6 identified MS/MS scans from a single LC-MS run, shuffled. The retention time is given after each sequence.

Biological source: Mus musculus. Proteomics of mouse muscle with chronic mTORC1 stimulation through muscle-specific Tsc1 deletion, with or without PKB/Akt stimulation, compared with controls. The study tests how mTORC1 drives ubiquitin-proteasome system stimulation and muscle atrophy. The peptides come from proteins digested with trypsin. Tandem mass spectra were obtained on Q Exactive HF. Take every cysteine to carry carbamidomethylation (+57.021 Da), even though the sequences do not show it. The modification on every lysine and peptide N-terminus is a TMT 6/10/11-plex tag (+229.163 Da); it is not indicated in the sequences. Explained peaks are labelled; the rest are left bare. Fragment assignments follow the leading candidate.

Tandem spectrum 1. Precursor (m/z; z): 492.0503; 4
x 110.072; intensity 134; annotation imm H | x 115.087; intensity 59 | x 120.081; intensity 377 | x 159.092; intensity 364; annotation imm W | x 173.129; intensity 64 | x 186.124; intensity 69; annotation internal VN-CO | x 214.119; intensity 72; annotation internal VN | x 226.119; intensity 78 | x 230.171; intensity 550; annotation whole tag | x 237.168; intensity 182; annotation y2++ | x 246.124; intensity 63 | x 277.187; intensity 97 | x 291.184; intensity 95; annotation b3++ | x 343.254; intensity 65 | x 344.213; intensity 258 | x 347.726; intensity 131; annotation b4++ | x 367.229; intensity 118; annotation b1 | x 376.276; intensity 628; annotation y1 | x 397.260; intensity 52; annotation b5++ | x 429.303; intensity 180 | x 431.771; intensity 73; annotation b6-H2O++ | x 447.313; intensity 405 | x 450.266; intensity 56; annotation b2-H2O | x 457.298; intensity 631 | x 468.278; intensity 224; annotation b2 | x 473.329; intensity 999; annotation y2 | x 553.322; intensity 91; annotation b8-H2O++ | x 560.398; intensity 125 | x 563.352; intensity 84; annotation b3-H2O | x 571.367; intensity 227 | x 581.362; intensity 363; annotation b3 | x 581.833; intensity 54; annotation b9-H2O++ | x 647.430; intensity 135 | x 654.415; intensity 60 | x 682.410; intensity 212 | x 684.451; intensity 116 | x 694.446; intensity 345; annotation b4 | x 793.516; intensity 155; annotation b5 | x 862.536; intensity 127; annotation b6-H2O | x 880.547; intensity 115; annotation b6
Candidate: HTIIVSWGGVNVPK
Probability: 99%
RT (min): 64.2

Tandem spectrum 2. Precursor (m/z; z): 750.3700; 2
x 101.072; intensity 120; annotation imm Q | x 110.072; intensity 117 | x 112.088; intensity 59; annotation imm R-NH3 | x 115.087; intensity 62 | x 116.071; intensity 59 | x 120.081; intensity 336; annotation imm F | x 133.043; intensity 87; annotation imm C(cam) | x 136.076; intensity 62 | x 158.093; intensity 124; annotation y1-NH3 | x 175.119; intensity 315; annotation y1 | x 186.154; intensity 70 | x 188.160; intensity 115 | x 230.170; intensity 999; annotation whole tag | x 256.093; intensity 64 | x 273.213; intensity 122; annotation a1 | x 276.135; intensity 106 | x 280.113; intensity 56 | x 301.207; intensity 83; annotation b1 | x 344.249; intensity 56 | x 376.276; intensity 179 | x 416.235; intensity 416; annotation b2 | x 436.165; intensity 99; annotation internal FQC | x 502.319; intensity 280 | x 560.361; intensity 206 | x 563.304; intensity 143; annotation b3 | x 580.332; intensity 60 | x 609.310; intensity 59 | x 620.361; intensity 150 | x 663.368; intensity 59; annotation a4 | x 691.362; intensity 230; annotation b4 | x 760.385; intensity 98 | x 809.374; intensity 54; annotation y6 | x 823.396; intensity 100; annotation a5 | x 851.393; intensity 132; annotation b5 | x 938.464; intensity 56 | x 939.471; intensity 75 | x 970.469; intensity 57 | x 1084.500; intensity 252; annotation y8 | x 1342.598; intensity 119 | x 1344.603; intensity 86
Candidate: ADFQCFQQAR
Probability: 99%
RT (min): 41.8

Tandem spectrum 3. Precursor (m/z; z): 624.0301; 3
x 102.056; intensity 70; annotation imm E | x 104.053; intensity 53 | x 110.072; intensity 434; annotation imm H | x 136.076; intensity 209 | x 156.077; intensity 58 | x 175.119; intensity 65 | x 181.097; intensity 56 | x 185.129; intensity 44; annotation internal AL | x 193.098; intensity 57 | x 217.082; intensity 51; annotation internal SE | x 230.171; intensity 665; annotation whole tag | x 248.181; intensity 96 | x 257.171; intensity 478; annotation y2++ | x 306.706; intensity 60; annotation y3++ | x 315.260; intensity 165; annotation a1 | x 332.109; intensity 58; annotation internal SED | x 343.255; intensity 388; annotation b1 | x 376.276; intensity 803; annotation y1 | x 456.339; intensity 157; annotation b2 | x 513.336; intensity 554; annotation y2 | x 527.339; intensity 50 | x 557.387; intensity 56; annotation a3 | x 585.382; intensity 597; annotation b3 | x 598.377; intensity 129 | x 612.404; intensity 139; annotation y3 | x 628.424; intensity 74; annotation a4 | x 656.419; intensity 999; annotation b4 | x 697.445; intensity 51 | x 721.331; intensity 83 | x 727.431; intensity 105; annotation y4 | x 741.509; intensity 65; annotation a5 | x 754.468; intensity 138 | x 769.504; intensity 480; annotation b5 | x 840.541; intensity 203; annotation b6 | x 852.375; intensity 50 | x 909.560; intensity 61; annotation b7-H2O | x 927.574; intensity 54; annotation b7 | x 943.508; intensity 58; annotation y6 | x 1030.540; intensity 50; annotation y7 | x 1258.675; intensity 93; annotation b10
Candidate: ILEALASSEDVHK
Probability: 99%
Further peaks fit a co-eluting peptide: IPSAVGYQPTLATDMGTMQER (4+, m/z 624.57): y1 = 175.119; b3 = 527.339; b4 = 598.377; b5 = 697.445; y6 = 721.331; b6 = 754.468; y7 = 852.375
RT (min): 66.5

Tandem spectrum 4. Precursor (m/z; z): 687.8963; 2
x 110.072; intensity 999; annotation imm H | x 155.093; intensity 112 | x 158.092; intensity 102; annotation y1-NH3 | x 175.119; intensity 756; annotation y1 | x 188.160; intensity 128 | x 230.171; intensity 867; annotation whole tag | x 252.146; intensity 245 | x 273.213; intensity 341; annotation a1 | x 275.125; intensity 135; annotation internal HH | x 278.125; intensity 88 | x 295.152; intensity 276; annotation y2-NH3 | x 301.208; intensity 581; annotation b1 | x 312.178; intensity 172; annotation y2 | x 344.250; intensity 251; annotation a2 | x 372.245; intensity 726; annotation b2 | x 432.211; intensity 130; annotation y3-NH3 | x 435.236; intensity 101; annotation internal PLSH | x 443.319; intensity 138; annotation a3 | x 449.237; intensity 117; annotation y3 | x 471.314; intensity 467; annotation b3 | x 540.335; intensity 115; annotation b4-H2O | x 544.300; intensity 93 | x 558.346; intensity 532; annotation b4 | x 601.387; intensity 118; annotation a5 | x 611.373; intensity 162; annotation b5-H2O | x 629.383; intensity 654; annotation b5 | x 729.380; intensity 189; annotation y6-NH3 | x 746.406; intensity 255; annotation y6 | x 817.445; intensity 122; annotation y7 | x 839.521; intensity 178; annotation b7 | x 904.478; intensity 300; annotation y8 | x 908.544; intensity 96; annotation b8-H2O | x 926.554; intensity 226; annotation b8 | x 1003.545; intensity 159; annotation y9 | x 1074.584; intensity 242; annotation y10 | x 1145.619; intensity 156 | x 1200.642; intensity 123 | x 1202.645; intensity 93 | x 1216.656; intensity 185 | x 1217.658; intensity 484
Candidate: AAVSAPLSHHR
Probability: 99%
RT (min): 20.7

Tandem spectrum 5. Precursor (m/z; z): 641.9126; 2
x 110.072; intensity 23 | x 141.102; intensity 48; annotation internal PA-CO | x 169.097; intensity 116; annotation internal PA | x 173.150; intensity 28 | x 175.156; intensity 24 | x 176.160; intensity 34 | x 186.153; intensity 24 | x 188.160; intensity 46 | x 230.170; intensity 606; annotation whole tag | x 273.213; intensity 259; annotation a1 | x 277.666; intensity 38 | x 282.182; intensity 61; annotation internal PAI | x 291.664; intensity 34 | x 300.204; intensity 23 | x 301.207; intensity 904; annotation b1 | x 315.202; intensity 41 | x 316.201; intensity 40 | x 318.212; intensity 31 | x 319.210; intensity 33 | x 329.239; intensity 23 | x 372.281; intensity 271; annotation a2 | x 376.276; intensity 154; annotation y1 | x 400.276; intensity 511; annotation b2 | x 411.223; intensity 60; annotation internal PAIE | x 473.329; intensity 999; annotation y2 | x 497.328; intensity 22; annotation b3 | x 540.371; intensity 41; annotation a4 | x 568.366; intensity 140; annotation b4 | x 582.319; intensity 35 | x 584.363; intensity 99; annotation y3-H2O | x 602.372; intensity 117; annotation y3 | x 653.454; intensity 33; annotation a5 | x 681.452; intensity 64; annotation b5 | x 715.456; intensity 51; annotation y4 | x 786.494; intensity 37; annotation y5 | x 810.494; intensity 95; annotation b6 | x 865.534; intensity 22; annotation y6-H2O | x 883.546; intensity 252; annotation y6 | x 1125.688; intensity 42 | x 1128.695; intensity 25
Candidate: AVPAIEPK
Probability: 99%
RT (min): 50.6

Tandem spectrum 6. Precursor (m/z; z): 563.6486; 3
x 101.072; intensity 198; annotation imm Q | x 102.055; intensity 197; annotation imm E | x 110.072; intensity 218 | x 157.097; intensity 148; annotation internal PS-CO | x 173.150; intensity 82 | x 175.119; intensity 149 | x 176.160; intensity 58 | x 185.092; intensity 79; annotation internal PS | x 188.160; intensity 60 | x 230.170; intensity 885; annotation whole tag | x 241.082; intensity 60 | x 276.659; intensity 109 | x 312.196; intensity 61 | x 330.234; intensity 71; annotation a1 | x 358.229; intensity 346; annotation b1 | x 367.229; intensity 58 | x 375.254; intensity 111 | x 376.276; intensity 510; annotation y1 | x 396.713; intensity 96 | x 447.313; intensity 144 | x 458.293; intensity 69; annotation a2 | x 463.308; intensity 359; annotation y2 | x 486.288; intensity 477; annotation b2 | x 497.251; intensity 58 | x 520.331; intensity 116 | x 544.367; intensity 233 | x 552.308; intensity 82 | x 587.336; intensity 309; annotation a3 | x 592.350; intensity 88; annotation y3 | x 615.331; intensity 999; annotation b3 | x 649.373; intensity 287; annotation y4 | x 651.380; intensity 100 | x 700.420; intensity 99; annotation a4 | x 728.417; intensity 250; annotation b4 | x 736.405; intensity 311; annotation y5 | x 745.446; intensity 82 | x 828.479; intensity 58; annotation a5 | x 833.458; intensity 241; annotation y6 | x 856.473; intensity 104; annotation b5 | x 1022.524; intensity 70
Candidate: QQELQPSGESK
Probability: 99%
RT (min): 29.5